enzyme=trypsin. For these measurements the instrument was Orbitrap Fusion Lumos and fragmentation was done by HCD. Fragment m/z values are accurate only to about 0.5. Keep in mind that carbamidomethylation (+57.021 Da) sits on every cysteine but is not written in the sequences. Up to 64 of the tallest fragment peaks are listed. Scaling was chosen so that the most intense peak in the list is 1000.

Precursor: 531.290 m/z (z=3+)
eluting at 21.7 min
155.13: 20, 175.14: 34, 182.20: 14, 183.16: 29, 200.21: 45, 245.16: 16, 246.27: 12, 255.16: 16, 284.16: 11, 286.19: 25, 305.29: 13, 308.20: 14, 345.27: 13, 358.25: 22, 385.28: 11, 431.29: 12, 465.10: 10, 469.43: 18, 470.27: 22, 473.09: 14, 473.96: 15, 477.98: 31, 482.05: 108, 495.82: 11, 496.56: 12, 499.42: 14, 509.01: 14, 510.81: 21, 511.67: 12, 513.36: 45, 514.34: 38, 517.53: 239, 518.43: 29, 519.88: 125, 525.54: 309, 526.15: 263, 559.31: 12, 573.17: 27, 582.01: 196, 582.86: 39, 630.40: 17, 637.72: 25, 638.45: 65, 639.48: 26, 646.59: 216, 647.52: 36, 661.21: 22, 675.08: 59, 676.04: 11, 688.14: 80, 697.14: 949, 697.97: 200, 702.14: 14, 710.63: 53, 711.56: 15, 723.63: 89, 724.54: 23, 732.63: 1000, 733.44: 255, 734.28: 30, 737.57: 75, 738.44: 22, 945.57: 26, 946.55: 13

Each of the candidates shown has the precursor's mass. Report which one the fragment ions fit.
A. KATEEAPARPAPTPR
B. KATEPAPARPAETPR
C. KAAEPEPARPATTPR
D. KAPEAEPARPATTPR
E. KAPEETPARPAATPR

Answer: A (KATEEAPARPAPTPR).

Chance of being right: 99%
Matched peaks:
m/z 175.14: y1
m/z 470.27: y4
m/z 638.45: y6
m/z 482.05: y9(2+)
m/z 582.01: y11(2+)
m/z 646.59: y12(2+)
m/z 697.14: y13(2+)
m/z 732.63: y14(2+)
m/z 200.21: b2
m/z 477.98: b9(2+)
m/z 526.15: b10(2+)
m/z 945.57: y9-17
m/z 723.63: y14-18(2+)
m/z 183.16: b2-17
m/z 517.53: y10(2+) or b10-18(2+)
m/z 525.54: precursor-18(3+)
m/z 639.48: y6 M+1
m/z 946.55: y9-17 M+1